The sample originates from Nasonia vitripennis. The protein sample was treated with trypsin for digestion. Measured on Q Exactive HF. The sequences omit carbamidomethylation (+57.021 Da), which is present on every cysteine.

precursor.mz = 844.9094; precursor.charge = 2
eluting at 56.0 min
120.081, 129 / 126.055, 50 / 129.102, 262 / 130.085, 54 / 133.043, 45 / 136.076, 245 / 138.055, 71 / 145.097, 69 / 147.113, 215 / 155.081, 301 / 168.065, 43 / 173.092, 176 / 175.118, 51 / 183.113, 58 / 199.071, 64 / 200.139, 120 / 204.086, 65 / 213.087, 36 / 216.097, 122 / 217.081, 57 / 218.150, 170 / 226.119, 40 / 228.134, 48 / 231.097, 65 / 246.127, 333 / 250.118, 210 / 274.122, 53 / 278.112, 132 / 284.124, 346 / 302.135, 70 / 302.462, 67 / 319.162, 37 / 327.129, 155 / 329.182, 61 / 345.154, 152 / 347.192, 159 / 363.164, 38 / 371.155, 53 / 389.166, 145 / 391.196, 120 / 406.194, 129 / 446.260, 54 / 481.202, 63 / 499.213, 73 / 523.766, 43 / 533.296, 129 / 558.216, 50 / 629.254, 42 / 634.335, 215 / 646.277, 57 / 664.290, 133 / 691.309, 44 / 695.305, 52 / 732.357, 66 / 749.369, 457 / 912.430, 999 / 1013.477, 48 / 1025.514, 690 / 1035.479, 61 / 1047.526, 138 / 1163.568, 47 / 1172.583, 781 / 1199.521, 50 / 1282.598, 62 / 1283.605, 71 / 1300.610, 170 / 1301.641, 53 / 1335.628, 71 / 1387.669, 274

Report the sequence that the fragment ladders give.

Neutral mass 1687.804 Da (precursor m/z 844.9094, 2+).

The y series goes from the C-terminus, and its starting value is water plus a proton (19.018):
y1 147.113: +128.095 = K
y2 218.150: +71.037 = A
y3 347.192: +129.042 = E
y4 446.260: +99.068 = V
y5 533.296: +87.036 = S
y6 634.335: +101.039 = T
y7 749.369: +115.034 = D
y8 912.430: +163.061 = Y
y9 1025.514: +113.084 = L/I
y10 1172.583: +147.069 = F
y12 1387.669: +215.086 = tentatively N + T, or Q + S, order unknown
From the last y ion up to MH+: 301.14 = residues left unassigned

b series, N-terminal residue first, counted from a proton (1.007):
b2 173.092: +172.085 = tentatively A + T, order unknown
b3 302.135: +129.043 = E
b4 389.166: +87.031 = S
b6 664.290: +275.124 = tentatively F + Q, or K + M(+15.99), order unknown

b 389.166 plus y 1172.583 differs from the neutral mass plus two protons by 128.07 = Q

These steps get as far as <gap 172.085>ESQFLYDTSVEAK, leaving the gaps open. L = Leu or Ile.

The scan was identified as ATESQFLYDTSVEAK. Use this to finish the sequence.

The gap of 172.085 is AT, calculated 172.085.
Total: 1687.794 Da calculated, 1687.804 Da from the precursor.

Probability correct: 0.90
Peak annotations:
912.430	y8
1172.583	y10
1025.514	y9
749.369	y7
284.124	b3-H2O
155.081	b2-H2O
1387.669	y12
129.102	y1-H2O
136.076	immonium Y
634.335	y6
147.113	y1
173.092	b2
218.150	y2
347.192	y3
345.154	SQF-H2O internal
389.166	b4
664.290	b6
533.296	y5
120.081	immonium F
216.097	SQ internal
200.139	y2-H2O
499.213	b5-H2O
1283.605	y11-NH3
302.135	b3
145.097	a2
231.097	TE internal
199.071	ES-H2O internal
329.182	y3-H2O
646.277	b6-H2O
217.081	ES internal
130.085	y1-NH3
446.260	y4
371.155	b4-H2O
363.164	SQF internal
213.087	TE-H2O internal